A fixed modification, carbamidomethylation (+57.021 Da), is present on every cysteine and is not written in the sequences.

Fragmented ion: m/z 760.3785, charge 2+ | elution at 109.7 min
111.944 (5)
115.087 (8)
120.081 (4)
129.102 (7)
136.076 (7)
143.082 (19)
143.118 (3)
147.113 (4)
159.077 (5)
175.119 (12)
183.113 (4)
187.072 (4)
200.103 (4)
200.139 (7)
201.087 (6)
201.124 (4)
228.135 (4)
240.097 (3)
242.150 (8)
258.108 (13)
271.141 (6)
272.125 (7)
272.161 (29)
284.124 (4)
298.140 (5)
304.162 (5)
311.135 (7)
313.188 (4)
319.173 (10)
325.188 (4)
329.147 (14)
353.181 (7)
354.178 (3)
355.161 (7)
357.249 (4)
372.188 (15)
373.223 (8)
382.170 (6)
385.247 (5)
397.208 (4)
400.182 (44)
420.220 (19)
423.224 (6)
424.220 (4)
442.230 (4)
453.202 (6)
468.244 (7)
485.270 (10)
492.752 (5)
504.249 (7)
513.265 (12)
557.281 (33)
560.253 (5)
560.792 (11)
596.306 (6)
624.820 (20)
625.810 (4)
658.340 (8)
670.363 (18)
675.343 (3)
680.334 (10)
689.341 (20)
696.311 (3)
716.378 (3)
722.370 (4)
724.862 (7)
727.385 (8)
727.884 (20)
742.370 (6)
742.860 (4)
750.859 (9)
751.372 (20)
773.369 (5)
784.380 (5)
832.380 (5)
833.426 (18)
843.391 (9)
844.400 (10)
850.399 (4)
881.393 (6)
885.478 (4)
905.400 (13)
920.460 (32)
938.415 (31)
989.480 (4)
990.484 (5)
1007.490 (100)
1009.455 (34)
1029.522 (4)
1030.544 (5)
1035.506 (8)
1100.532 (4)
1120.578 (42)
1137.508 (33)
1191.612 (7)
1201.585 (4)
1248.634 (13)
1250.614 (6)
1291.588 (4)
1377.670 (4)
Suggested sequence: AAEGAISSYIHTGSR, secure
Modifications: none
Monoisotopic mass: 1518.7427 Da
Mass error: -0.1 ppm
Cleavages seen: 13 of 14
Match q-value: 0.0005
Neutral mass: 1518.742 Da
Specificity: one end was not made by the enzyme
Peaks accounted for: a2 = 115.087 | Imm-Y = 136.076 | b2 = 143.082 | internal TG = 159.077 | y1 = 175.119 | internal IS-H2O = 183.113 | internal EG = 187.072 | internal AE = 201.087 | internal IS = 201.124 | internal AEG-H2O = 240.097 | internal GAI = 242.150 | internal AEG = 258.108 | b3 = 272.125 | internal AIS = 272.161 | b4-H2O = 311.135 | y3 = 319.173 | b4 = 329.147 | a5 = 372.188 | b5-H2O = 382.170 | b5 = 400.182 | y4 = 420.220 | a6 = 485.270 | y9(2+) = 504.249 | b6 = 513.265 | y5 = 557.281 | y10(2+) = 560.792 | y11(2+) = 596.306 | y12(2+) = 624.820 | y6 = 670.363 | y13-H2O(2+) = 680.334 | y13(2+) = 689.341 | y14(2+) = 724.862 | parent-H2O(2+) = 751.372 | b9-H2O = 832.380 | y7 = 833.426 | b9 = 850.399 | y8 = 920.460 | y9-H2O = 989.480 | y9-H2O 13C = 990.484 | y9 = 1007.490 | b11 = 1100.532 | y10 = 1120.578 | y11 = 1191.612 | b12 = 1201.585 | y12 = 1248.634 | y13 = 1377.670

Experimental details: Recorded for this sample: organism: Synechococcus; treatment: cyanophage infection. Enzyme used for proteolysis: trypsin. Spectra were acquired by HCD fragmentation; the instrument was Q Exactive.